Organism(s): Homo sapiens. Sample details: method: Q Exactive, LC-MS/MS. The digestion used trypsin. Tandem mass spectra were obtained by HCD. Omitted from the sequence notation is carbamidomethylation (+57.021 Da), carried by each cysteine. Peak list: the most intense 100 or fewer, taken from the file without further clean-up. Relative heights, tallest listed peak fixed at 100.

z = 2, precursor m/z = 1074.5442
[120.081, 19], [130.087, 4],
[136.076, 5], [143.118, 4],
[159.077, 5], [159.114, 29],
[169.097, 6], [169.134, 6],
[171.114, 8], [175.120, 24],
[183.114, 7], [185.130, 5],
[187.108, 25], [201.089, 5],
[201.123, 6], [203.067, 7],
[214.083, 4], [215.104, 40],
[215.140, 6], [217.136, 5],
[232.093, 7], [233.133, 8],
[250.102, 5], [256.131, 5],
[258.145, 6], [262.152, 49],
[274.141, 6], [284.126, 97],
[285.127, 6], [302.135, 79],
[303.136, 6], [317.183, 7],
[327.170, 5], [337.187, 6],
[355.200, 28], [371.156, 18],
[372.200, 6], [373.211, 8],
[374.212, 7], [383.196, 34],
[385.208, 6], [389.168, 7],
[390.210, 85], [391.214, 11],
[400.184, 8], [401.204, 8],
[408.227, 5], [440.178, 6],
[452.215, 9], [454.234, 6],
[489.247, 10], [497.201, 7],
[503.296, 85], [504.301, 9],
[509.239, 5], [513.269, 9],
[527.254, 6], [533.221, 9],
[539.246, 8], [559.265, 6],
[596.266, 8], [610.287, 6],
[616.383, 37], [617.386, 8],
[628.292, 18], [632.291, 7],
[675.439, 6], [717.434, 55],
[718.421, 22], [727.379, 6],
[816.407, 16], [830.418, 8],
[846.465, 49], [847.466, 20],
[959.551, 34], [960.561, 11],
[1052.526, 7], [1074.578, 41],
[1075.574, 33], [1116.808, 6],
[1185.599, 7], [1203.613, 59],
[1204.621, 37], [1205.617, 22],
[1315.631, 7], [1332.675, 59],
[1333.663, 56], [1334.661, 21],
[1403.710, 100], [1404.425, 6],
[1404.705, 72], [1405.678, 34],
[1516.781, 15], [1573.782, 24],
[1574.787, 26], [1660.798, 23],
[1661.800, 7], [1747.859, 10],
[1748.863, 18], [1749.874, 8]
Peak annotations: 175.120 = y1 +R; 262.152 = y2 +S; 390.210 = y3 +Q; 503.296 = y4 +L; 616.383 = y5 +L; 717.434 = y6 +T; 846.465 = y7 +E; 959.551 = y8 +L; 1203.613 = y10 +ED; 1332.675 = y11 +E; 1403.710 = y12 +A; 1516.781 = y13 +L; 1573.782 = y14 +G; 1747.859 = y16 +SS; 215.104 = b2 +VN(+0.98); 302.135 = b3 +S; 401.204 = b4 +V; 632.291 = b7 +SSG; 816.407 = b9 +LA; 372.200 = y3-H2O; 1185.599 = y10-H2O; 1315.631 = y11-NH3; 284.126 = b3-H2O; 383.196 = b4-H2O; 187.108 = a2; 274.141 = a3; 373.211 = a4; 143.118 = int(GL-CO); 171.114 = int(GL); 185.130 = int(LA); 201.089 = int(AE); 203.067 = int(N(+0.98)S); 214.083 = int(SSG-H2O); 215.140 = int(TL); 232.093 = int(SSG); 258.145 = int(SGL); 389.168 = int(N(+0.98)SVS); 285.127 = b3-H2O isotope; 303.136 = b3 isotope; 391.214 = y3 isotope; 504.301 = y4 isotope; 617.386 = y5 isotope; 847.466 = y7 isotope; 960.561 = y8 isotope; 1204.621 = y10 isotope; 1205.617 = y10 2nd isotope; 1404.705 = y12 isotope; 1574.787 = y14 isotope; 1748.863 = y16 isotope; 1749.874 = y16 2nd isotope
Leading candidate: VN(+0.98)SVSSGLAEEDLETLLQSR
Reliability: 99%
Other contenders: -
Chemical formula: C89H150N24O37; Precursor mass error: +6.7 ppm; Matched intensity: 69%; Cleavages seen: 16 of 19; Protein: Citramalyl-CoA lyase, mitochondrial (CLYBL, Q8N0X4); Residues: 108-127